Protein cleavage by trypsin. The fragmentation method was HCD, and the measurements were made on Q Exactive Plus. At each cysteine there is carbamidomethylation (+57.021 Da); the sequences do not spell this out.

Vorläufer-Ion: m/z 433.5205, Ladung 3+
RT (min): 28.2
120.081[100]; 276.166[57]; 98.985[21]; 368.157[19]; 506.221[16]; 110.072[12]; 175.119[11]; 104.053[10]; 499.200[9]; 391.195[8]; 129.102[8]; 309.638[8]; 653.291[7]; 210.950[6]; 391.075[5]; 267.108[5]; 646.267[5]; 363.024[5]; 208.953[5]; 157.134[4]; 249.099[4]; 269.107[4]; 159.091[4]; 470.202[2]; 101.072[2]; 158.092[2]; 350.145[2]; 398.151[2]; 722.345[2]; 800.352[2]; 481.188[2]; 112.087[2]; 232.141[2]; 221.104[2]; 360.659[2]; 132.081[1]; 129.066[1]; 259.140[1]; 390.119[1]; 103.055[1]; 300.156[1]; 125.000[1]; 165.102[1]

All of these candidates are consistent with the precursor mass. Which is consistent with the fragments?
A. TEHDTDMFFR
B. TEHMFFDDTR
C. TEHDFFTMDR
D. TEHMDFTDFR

Option B: TEHMFFDDTR. Counting the matched b and y ions gives 2 for A, 9 for B, 2 for C and 4 for D.

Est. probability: 99%
Fragment ions:
ion	m/z
y_1	175.119
y_2	276.166
y_3	391.195
y_4	506.221
y_5	653.291
y_6	800.352
b_3	368.157
b_4	499.200
b_5	646.267
y_1-NH3	158.092
y_2-NH3	259.140
b_3-H2O	350.145
b_4-H2O	481.188
int EH-H2O	249.099
int EH	267.108
int HM	269.107
int EHM	398.151
imm(M)	104.053
imm(H)	110.072
imm(R-NH3)	112.087
imm(F)	120.081